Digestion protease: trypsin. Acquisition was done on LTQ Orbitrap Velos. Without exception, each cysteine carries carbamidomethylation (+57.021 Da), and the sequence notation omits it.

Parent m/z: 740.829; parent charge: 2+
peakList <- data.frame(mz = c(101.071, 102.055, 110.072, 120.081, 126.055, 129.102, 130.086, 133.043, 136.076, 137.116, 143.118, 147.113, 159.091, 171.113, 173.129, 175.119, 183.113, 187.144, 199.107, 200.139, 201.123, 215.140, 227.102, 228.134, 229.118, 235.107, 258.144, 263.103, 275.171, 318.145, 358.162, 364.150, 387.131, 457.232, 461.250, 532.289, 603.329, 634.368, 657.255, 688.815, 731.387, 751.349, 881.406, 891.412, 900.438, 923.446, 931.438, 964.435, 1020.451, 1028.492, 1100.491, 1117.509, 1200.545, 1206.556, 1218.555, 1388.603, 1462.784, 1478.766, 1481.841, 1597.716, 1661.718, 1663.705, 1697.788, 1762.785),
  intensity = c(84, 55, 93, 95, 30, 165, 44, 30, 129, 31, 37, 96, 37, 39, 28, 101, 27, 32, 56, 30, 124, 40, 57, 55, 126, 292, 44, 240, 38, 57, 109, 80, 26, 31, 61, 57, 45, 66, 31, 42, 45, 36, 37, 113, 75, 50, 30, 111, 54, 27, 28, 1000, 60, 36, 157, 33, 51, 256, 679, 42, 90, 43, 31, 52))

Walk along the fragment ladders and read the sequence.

Precursor m/z = 740.829, charge = 2+, neutral mass = 1479.643 Da.

y series read C-terminus first; origin at water plus a proton (19.018):
y1 147.113: +128.095 = K
y2 275.171: +128.058 = Q
y3 461.250: +186.079 = W
y4 532.289: +71.039 = A
y5 603.329: +71.040 = A
y6 731.387: +128.058 = Q
y7 891.412: +160.025 = C(+57.02)
y8 1020.451: +129.039 = E
y9 1117.509: +97.058 = P
y10 1218.555: +101.046 = T
How far from the last y ion to MH+? 262.10 = maybe D + F, or M + M; order not shown

b series (read from the N-terminus; start 1.007, a proton):
b2 263.103: +262.096 = maybe D + F, or M + M; order not shown
b3 364.150: +101.047 = T

These singly charged ions give only part of the sequence: (262.096 Da)TPECQAAWQK.

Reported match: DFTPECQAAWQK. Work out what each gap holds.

DF accounts for the 262.096 gap (calc. 262.095).
The peptide's calculated mass is 1479.645 Da.

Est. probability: 0.99
Peak identities:
- 1117.51: y9
- 235.11: a2
- 263.10: b2
- 129.10: y1-H2O
- 1218.56: y10
- 891.41: y7
- 147.11: y1
- 120.08: immonium F
- 101.07: immonium Q
- 364.15: b3
- 461.25: y3
- 1200.55: y10-H2O
- 532.29: y4
- 227.10: internal PE
- 199.11: internal TP
- 102.06: immonium E
- 1020.45: y8
- 603.33: y5
- 731.39: y6
- 258.14: y2-NH3
- 130.09: y1-NH3
- 171.11: internal TP-CO
- 275.17: y2
- 159.09: immonium W
- 133.04: immonium C(cam)
- 1100.49: y9-NH3
- 387.13: internal PEC